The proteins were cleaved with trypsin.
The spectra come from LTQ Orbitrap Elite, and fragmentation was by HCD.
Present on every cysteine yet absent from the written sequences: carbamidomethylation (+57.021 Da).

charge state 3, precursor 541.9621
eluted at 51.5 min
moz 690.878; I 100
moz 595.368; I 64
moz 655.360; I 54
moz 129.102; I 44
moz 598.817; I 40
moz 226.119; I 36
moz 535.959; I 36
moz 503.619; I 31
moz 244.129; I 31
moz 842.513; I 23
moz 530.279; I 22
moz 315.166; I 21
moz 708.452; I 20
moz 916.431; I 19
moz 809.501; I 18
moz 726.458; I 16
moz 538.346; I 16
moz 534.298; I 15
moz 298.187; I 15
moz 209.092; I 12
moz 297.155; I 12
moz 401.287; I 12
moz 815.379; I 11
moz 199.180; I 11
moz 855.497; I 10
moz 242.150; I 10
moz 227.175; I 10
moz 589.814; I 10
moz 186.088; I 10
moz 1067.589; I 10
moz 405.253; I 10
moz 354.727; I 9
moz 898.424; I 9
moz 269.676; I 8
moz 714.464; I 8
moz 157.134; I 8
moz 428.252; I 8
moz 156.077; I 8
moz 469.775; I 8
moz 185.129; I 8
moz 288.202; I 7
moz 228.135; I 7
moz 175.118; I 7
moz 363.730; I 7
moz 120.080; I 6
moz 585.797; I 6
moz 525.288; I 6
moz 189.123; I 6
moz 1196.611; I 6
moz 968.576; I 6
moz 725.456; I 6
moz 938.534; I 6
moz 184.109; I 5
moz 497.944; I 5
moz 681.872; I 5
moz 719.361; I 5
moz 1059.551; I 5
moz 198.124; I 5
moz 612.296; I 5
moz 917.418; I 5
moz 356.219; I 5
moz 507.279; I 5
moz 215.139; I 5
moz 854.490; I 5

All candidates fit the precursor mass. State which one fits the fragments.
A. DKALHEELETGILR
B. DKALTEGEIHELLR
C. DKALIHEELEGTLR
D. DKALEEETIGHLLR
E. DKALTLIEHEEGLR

D = DKALEEETIGHLLR.

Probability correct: 99%
Annotated peaks: y1 = 175.118, y2 = 288.202, y3 = 401.287, y4 = 538.346, y4^2 = 269.676, y5 = 595.368, y5^2 = 298.187, y6 = 708.452, y6^2 = 354.727, y7 = 809.501, y7^2 = 405.253, y8 = 938.534, y8^2 = 469.775, y9 = 1067.589, y9^2 = 534.298, y10^2 = 598.817, y11^2 = 655.360, y12^2 = 690.878, y13^3 = 503.619, b2 = 244.129, b3 = 315.166, b4 = 428.252, b7 = 815.379, b8 = 916.431, b11^2 = 612.296, y9-H2O^2 = 525.288, y10-H2O^2 = 589.814, y12-H2O^2 = 681.872, b2-H2O = 226.119, b3-H2O = 297.155, b8-H2O = 898.424, p-H2O^3 = 535.959, internal AL-CO = 157.134, internal AL = 185.129, internal LL-CO = 199.180, internal TI = 215.139, internal LL = 227.175